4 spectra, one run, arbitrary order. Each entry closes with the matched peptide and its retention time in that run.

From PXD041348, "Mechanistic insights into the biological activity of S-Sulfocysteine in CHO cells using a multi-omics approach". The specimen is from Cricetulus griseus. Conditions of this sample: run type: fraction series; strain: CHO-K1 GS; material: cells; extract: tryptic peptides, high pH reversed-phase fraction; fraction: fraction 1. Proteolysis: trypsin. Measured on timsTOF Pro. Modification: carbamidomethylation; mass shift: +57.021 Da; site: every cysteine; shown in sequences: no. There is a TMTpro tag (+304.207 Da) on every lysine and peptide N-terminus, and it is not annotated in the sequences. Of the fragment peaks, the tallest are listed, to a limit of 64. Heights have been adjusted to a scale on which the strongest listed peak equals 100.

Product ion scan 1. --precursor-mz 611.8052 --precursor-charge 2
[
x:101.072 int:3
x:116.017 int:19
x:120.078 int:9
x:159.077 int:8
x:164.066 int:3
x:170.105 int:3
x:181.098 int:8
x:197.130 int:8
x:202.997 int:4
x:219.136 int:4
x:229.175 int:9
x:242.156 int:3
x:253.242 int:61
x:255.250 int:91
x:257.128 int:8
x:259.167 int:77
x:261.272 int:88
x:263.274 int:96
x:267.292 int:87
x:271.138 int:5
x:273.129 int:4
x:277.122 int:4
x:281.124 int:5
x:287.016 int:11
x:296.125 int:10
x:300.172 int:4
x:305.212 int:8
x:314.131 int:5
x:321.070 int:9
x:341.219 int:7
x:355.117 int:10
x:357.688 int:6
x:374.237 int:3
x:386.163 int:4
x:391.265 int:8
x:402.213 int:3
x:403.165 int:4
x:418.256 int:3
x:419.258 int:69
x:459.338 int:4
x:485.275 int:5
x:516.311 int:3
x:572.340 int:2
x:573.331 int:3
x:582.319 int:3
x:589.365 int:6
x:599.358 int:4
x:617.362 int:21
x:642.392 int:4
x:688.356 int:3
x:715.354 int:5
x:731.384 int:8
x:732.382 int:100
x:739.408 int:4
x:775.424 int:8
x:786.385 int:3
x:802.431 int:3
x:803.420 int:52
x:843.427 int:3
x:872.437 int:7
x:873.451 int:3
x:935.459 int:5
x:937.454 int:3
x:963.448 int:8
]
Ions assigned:
b1 +N	419.26
b2 +P	516.31
b3 +T	617.36
b4 +D	732.38
b5 +A	803.42
b6 +C	963.45
y3-NH3	403.17
b3-H2O	599.36
b4-NH3	715.35
b5-NH3	786.39
a1	391.27
a3	589.37
a5	775.42
a6	935.46
immonium Q	101.07
cleaved tag	305.21
Best hit: NPTDACQL (95%)
tR = 75.9 min

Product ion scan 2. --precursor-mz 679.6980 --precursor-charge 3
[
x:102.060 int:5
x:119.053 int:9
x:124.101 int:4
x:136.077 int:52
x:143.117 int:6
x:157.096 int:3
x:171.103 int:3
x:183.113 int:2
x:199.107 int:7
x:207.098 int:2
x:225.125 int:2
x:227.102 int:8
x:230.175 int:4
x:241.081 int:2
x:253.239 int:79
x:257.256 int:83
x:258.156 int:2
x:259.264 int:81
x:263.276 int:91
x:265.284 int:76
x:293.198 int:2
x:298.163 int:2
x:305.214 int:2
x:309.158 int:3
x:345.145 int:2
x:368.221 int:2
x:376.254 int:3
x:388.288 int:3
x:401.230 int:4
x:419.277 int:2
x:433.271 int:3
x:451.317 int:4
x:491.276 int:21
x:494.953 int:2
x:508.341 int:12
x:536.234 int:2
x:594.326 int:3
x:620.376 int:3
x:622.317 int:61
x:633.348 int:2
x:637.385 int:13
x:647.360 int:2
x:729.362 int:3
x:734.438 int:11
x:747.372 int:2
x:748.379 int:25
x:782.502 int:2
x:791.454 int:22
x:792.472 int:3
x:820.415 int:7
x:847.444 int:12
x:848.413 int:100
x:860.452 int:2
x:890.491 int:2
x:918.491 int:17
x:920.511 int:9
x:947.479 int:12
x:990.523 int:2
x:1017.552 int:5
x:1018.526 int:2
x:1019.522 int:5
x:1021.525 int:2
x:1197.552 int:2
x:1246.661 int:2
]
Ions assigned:
y1 +K	451.32
y2 +G	508.34
y3 +E	637.39
y4 +P	734.44
y5 +G	791.45
y6 +E	920.51
b1 +A	376.25
b2 +D	491.28
b3 +M	622.32
b5 +PE	848.41
b6 +V	947.48
b7 +A	1018.53
a3	594.33
a5	820.42
a7	990.52
cleaved tag	305.21
Best hit: ADMPEVAVEGPEGK (99%)
tR = 103.6 min

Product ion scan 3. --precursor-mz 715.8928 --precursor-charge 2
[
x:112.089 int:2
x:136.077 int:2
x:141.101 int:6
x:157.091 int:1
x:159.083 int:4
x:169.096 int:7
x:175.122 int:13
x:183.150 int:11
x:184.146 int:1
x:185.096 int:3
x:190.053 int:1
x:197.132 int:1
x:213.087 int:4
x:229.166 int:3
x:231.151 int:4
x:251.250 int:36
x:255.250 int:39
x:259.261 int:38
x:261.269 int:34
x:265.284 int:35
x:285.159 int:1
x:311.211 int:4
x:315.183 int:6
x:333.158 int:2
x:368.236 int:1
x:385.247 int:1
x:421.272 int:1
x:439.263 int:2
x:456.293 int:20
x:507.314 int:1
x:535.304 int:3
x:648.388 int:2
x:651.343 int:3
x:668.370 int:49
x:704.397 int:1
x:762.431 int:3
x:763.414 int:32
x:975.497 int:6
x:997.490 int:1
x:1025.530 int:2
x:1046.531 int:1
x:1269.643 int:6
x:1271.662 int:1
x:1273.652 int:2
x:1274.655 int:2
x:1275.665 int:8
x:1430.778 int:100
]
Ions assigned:
y4	456.29
y6 +PD	668.37
y9 +ELD	1025.53
b2 +TE	535.30
b3 +L	648.39
b4 +D	763.41
b6 +PD	975.50
b7 +A	1046.53
y4-NH3	439.26
y6-NH3	651.34
a2	507.31
precursor	1430.78
Best hit: TELDPDAPIR (99%)
tR = 84.6 min

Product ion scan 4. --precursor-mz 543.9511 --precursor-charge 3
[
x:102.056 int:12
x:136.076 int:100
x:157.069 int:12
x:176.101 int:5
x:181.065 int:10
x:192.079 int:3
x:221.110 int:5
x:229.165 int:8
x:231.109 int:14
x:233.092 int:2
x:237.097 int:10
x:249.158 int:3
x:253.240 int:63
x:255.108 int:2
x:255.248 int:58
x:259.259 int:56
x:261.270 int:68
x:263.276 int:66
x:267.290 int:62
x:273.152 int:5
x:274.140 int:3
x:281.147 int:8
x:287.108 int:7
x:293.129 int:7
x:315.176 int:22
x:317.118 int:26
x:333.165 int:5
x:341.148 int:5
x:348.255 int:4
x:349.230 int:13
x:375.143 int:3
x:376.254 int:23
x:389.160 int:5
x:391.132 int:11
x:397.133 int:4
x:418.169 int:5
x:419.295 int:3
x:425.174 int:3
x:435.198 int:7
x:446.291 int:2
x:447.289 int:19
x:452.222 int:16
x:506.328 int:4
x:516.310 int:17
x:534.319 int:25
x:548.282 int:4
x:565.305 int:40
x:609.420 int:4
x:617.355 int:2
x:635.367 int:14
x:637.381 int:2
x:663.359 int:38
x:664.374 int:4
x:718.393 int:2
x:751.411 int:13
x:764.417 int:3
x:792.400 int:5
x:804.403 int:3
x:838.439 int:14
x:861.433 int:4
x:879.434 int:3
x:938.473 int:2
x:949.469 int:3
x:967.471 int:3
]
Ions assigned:
y3 +YNR	452.22
y4 +L	565.31
y5 +V	664.37
y6 +S	751.41
y7 +S	838.44
y8 +E	967.47
b1 +A	376.25
b2 +A	447.29
b3 +S	534.32
b4 +E	663.36
b5 +E	792.40
b6 +S	879.43
y3-NH3	435.20
y4-NH3	548.28
y8-H2O	949.47
b3-H2O	516.31
b6-H2O	861.43
a1	348.26
a2	419.30
a3	506.33
a4	635.37
int SSV	274.14
immonium E	102.06
immonium Y	136.08
Best hit: AASEESSVLYNR (99%)
tR = 71.7 min